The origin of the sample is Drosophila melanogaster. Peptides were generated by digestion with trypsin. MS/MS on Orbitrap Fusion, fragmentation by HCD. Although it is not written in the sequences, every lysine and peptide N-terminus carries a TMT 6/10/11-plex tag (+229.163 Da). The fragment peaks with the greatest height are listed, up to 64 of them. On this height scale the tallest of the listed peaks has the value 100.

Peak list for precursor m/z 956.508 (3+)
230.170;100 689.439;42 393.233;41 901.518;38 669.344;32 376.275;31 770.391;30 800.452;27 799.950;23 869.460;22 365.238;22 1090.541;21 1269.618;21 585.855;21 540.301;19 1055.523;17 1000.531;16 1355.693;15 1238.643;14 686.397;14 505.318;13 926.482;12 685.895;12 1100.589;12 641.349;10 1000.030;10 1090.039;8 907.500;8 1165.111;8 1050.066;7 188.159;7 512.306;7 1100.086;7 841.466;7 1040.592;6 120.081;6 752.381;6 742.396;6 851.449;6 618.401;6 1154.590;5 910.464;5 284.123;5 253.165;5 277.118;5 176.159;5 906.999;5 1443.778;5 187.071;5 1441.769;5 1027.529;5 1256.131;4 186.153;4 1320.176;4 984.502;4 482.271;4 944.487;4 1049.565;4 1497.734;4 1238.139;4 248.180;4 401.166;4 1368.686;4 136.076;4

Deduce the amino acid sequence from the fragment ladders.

The precursor sits at m/z 956.508 with charge 3+, so the neutral mass is 2866.502 Da.

y-ion series, C-terminus onward, starting at 19.018 (water plus a proton):
y1 376.275: +357.257 = K(+229.16)
y2 505.318: +129.043 = E
y3 618.401: +113.083 = L/I
y4 689.439: +71.038 = A
y6 901.518: +212.079 = maybe D + P; order not shown
The gap from the last y ion to the whole peptide (MH+) is 1965.99, which corresponds to an unread stretch

b fragments, read from the N-terminus, starting with one proton (1.007):
b1 393.233: +392.226 = Y with the terminal +229.16
b2 540.301: +147.068 = F
b3 669.344: +129.043 = E
b4 770.391: +101.047 = T
b5 869.460: +99.069 = V
b6 926.482: +57.022 = G
b7 1055.523: +129.041 = E
b8 1154.590: +99.067 = V
b9 1269.618: +115.028 = D
b10 1368.686: +99.068 = V
b11 1497.734: +129.048 = E

Across the two ladders, b 1497.734 to the complement of y 901.518: 469.26 = an unread stretch

From these steps alone: YFETVGEVDVE(469.26 Da)(212.079 Da)ALEK. Leu and Ile weigh the same, so both are written L.

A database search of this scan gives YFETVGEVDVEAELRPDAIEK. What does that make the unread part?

The gap of 469.26 is AELR, calculated 469.265.
The gap of 212.079 is PD, calculated 212.080.
Whole peptide: calculated 2866.501 Da, measured 2866.502.

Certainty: 99%
Peak assignments: 230.17 tag ion | 689.44 y(4) | 393.23 b(1) | 901.52 y(6) | 669.34 b(3) | 376.28 y(1) | 770.39 b(4) | 800.45 y(12)++ M+1 | 799.95 y(12)++ | 869.46 b(5) | 365.24 a(1) | 1269.62 b(9) | 585.86 y(8)++ | 540.30 b(2) | 1055.52 b(7) | 1000.53 y(16)++ M+1 | 686.40 y(10)++ M+1 | 505.32 y(2) | 926.48 b(6) | 685.90 y(10)++ | 1100.59 y(18)++ M+1 | 641.35 a(3) | 1000.03 y(16)++ | 1090.04 b(17)++ | 907.50 y(14)++ M+1 | 1050.07 y(17)++ M+1 | 512.31 a(2) | 1100.09 y(18)++ | 841.47 a(5) | 1040.59 y(7)-NH3 | 120.08 Imm-F | 752.38 b(4)-H2O | 742.40 a(4) | 851.45 b(5)-H2O | 618.40 y(3) | 1154.59 b(8) | 284.12 internal PDA | 253.17 y(2)++ | 277.12 internal FE | 907.00 y(14)++ | 187.07 internal GE | 1027.53 a(7) | 482.27 internal LRPD | 1049.57 y(17)++ | 1497.73 b(11) | 1238.14 y(20)++ | 401.17 internal GEVD | 1368.69 b(10) | 136.08 Imm-Y